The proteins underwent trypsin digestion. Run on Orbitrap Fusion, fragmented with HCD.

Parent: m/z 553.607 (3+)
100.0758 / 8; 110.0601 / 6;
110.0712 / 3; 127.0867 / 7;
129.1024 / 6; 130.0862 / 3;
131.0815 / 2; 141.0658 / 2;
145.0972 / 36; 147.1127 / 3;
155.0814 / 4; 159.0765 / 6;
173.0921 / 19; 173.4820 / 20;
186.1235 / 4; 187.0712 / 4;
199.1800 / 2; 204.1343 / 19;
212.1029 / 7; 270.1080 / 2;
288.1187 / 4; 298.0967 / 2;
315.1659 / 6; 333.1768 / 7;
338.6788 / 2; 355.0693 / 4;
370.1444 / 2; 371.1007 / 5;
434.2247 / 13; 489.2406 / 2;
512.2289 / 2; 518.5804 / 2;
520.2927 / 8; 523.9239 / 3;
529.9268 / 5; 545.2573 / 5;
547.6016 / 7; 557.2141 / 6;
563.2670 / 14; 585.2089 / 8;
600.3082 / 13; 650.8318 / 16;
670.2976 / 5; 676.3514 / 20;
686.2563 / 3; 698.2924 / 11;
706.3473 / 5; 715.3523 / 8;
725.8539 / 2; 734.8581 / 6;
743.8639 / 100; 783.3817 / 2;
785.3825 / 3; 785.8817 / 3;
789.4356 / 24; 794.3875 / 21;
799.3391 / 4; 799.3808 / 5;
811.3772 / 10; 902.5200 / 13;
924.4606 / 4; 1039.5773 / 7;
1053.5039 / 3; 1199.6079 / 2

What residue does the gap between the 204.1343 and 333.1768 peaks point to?
The difference is 129.0425, which corresponds to glutamate (E), residue mass 129.0426.

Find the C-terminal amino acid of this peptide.
K (lysine).

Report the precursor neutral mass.
Computed: 1657.799 Da. Method: (m/z − 1.00728) × 3.

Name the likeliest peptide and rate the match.
ATGETC(+57.02)HIIIETEGK (99%)

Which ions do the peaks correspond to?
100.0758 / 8 none; 110.0601 / 6 none;
110.0712 / 3 immonium H; 127.0867 / 7 none;
129.1024 / 6 y1-H2O; 130.0862 / 3 y1-NH3;
131.0815 / 2 internal TG-CO; 141.0658 / 2 internal TG-H2O;
145.0972 / 36 a2; 147.1127 / 3 y1;
155.0814 / 4 b2-H2O; 159.0765 / 6 internal TG;
173.0921 / 19 b2; 173.4820 / 20 none;
186.1235 / 4 y2-H2O; 187.0712 / 4 internal GE;
199.1800 / 2 none; 204.1343 / 19 y2;
212.1029 / 7 b3-H2O; 270.1080 / 2 internal TGE-H2O;
288.1187 / 4 internal TGE; 298.0967 / 2 internal C(+57.02)H;
315.1659 / 6 y3-H2O; 333.1768 / 7 y3;
338.6788 / 2 y6^2+; 355.0693 / 4 none;
370.1444 / 2 b7-H2O^2+; 371.1007 / 5 none;
434.2247 / 13 y4; 489.2406 / 2 none;
512.2289 / 2 internal TC(+57.02)HI; 518.5804 / 2 none;
520.2927 / 8 y9^2+; 523.9239 / 3 none;
529.9268 / 5 y14^3+; 545.2573 / 5 y5-H2O;
547.6016 / 7 parent-H2O^3+; 557.2141 / 6 none;
563.2670 / 14 y5; 585.2089 / 8 none;
600.3082 / 13 y10^2+; 650.8318 / 16 y11^2+;
670.2976 / 5 none; 676.3514 / 20 y6;
686.2563 / 3 none; 698.2924 / 11 none;
706.3473 / 5 y12-H2O^2+; 715.3523 / 8 y12^2+;
725.8539 / 2 none; 734.8581 / 6 y13-H2O^2+;
743.8639 / 100 y13^2+; 783.3817 / 2 none;
785.3825 / 3 y14-H2O^2+; 785.8817 / 3 y14-NH3^2+;
789.4356 / 24 y7; 794.3875 / 21 y14^2+;
799.3391 / 4 none; 799.3808 / 5 none;
811.3772 / 10 none; 902.5200 / 13 y8;
924.4606 / 4 none; 1039.5773 / 7 y9;
1053.5039 / 3 none; 1199.6079 / 2 y10